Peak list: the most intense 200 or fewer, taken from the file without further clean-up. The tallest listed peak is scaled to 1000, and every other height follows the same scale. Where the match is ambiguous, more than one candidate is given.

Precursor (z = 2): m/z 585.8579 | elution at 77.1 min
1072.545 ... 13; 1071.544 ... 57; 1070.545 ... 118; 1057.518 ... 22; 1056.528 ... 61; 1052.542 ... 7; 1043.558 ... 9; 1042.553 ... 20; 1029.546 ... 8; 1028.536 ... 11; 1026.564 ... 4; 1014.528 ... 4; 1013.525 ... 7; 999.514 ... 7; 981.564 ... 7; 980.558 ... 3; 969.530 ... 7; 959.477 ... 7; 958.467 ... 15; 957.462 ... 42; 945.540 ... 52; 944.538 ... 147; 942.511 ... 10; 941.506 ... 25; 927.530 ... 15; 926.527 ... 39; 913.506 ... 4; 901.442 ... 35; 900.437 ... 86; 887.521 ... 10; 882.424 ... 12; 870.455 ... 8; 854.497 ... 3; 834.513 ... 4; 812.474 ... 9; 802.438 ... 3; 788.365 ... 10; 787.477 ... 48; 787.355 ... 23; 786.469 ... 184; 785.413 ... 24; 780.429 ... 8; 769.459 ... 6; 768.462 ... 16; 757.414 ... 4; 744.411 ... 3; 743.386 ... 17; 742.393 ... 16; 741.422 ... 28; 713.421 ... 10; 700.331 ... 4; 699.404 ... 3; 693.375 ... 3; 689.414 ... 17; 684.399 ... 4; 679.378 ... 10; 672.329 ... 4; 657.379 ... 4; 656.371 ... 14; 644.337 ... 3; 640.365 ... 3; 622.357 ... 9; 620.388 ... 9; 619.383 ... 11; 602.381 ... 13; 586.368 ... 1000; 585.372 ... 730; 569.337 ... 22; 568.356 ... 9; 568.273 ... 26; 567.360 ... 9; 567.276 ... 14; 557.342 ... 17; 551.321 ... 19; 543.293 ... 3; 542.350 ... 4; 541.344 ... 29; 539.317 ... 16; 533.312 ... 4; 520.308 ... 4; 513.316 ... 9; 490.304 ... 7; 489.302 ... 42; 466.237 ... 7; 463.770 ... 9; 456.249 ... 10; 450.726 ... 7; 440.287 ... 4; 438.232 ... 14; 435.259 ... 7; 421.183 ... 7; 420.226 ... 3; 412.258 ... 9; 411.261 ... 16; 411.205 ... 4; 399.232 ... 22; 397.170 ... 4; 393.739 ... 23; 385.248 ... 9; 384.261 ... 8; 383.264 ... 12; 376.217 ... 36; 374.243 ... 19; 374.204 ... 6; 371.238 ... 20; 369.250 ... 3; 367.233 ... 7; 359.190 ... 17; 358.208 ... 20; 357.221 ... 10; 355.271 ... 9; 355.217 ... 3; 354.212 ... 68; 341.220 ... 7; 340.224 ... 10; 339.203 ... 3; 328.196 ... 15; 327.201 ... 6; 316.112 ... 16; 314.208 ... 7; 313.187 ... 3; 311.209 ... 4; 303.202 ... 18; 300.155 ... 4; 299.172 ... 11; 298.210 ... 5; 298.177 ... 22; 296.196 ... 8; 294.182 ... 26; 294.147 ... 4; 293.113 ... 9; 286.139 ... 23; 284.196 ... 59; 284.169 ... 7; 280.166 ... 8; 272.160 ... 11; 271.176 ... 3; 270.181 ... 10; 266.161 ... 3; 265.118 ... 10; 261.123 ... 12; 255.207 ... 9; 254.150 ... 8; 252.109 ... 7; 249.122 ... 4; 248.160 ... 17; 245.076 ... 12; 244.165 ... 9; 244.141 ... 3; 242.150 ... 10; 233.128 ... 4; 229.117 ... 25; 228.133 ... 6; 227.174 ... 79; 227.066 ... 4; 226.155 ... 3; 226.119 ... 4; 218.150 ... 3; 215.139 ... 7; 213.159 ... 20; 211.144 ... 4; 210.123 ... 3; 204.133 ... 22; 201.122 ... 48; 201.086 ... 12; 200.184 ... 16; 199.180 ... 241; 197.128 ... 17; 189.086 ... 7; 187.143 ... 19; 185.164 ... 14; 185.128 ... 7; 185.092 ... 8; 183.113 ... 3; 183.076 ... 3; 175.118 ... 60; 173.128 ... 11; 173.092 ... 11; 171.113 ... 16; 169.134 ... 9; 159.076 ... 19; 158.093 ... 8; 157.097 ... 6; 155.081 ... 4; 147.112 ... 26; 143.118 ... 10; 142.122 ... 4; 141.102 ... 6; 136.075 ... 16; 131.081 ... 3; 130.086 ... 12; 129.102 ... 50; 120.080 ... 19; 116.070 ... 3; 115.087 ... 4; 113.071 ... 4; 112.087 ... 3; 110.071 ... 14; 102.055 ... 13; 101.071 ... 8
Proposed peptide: LIGTPSIIQTK (99%)
Modified residues: none
Chemical formula: C53H95N13O16
Theoretical neutral mass: 1169.7020 Da
Precursor error: -0.6 ppm
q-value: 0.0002
Protein match: Toxin coregulated pilus biosynthesis protein P (tcpP, P29485)
Protein positions: 35-45
Species: Vibrio cholerae
Order not shown by the fragments: none
Peak annotations: y1 +K = 147.112, y2 +T = 248.160, y3 +Q = 376.217, y4 +I = 489.302, y5 +I = 602.381, y6 +S = 689.414, y7 +P = 786.469, y7 2+ = 393.739, y8 +T = 887.521, y9 +G = 944.538, b2 +LI = 227.174, b3 +G = 284.196, y1-H2O = 129.102, y1-NH3 = 130.086, y3-H2O = 358.208, y3-NH3 = 359.190, y7-H2O = 768.462, y8-H2O 2+ = 435.259, y9-H2O = 926.527, y9-H2O 2+ = 463.770, y10-H2O 2+ = 520.308, b4-H2O = 367.233, b6-H2O = 551.321, a2 = 199.180, int GT-CO = 131.081, int IG-CO = 143.118, int PS-CO = 157.097, int GT = 159.076, int IG = 171.113, int SI-CO = 173.128, int SI-H2O = 183.113, int PS = 185.092, int SI = 201.122, int IQ = 242.150, int IGT-H2O = 254.150, int IGT = 272.160, int PSI-H2O = 280.166, int TPS = 286.139, int SII-H2O = 296.196, int PSI = 298.177, int SII = 314.208, int PSII = 411.261, int PSIIQ = 539.317, int PSIIQT = 640.365, imm Q = 101.071, a2 iso1 = 200.184, y4 iso1 = 490.304, y7-H2O iso1 = 769.459, y7 iso1 = 787.477, y9-H2O iso1 = 927.530, y9 iso1 = 945.540

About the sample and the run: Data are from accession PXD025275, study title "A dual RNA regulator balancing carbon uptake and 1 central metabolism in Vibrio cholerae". Sample organism: Vibrio cholerae O1 biovar El Tor str. N16961. Experimental condition: material: cell lysate immunoprecipitate; genotype: wild type with SPA-tagged vcdP over-expression plasmid; treatment: anti-FLAG pull-down; medium: LB; time: mid-log phase. The protein sample was treated with trypsin for digestion. Data were collected with HCD fragmentation on Q Exactive Plus.